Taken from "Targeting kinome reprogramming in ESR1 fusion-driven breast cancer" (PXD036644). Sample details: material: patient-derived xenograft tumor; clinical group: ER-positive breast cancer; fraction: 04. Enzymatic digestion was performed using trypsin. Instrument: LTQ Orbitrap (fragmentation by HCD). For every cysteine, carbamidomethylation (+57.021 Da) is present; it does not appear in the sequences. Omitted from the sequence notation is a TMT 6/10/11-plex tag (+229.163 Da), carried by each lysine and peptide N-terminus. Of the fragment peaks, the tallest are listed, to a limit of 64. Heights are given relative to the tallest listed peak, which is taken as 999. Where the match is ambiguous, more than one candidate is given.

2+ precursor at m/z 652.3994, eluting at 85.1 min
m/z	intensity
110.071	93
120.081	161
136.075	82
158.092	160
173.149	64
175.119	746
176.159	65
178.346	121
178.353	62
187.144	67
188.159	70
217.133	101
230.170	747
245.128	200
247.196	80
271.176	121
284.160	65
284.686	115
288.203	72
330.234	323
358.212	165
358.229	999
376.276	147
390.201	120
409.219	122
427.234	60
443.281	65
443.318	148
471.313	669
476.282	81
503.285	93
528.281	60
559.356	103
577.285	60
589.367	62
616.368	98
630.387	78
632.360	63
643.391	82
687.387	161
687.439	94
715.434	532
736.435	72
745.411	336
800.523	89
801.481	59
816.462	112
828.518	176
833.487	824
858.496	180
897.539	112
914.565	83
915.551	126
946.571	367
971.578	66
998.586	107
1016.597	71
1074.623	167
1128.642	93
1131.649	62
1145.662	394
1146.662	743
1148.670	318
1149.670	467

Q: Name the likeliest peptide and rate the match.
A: QLPFLSTLR [0.99]

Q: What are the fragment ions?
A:
mz,ion
175.12,y1
288.20,y2
476.28,y4
589.37,y5
736.44,y6
833.49,y7
946.57,y8
358.23,b1
471.31,b2
715.43,b4
828.52,b5
915.55,b6
1016.60,b7
158.09,y1-NH3
271.18,y2-NH3
816.46,y7-NH3
897.54,b6-H2O
998.59,b7-H2O
330.23,a1
443.32,a2
687.44,a4
800.52,a5
643.39,prec-H2O(2+)
217.13,int PF-CO
245.13,int PF
358.21,int LPF
120.08,Imm-F
230.17,whole tag

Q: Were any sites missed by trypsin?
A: None were missed.